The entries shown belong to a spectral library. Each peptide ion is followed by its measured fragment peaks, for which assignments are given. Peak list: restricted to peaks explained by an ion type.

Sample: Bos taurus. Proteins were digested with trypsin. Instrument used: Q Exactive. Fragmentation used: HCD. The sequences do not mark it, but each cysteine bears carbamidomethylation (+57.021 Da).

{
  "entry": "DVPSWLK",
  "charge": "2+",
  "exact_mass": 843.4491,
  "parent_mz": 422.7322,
  "data": {"147.113": [15, "y1"], "159.092": [12, "imm W"], "187.108": [100, "a2"], "215.102": [12, "b2"], "260.197": [10, "y2"], "315.684": [54, "y5^2"], "353.162": [7, "int PSW-H2O"], "371.170": [19, "int PSW"], "446.273": [6, "y3"], "484.256": [11, "int PSWL"], "533.309": [14, "y4"], "630.360": [55, "y5"]}
}
Conf.: 0.98

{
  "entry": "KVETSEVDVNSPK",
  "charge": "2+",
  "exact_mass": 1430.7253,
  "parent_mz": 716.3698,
  "data": {"147.113": [18, "y1"], "157.097": [8, "int SP-CO"], "185.093": [10, "int SP"], "210.160": [10, "b2-H2O"], "211.144": [12, "b2-NH3"], "226.156": [9, "y2-H2O"], "228.172": [24, "b2"], "244.165": [51, "y2"], "331.198": [24, "y3"], "339.204": [13, "b3-H2O"], "357.214": [22, "b3"], "445.243": [15, "y4"], "544.309": [32, "y5"], "545.302": [12, "b5"], "659.332": [20, "y6"], "707.365": [45, "precursor-H2O^2"], "707.865": [65, "precursor-NH3^2"], "758.408": [31, "y7"], "887.456": [15, "y8"], "888.438": [30, "b8"], "974.481": [46, "y9"], "987.505": [14, "b9"], "1075.536": [68, "y10"], "1186.567": [16, "y11-H2O"], "1187.569": [16, "y11-H2O M+1"], "1188.561": [34, "b11"], "1204.567": [100, "y11"], "1303.638": [62, "y12"]}
}
Conf.: 0.99

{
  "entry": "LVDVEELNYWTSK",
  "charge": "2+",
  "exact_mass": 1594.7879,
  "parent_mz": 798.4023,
  "data": {"185.165": [100, "a2"], "213.160": [42, "b2"], "234.145": [11, "y2"], "328.187": [70, "b3"], "335.193": [23, "y3"], "521.272": [30, "y4"], "684.336": [17, "y5"], "911.468": [35, "y7"], "1040.509": [33, "y8"], "1169.548": [60, "y9"], "1268.611": [17, "y10"], "1383.644": [58, "y11"]}
}
Conf.: 0.99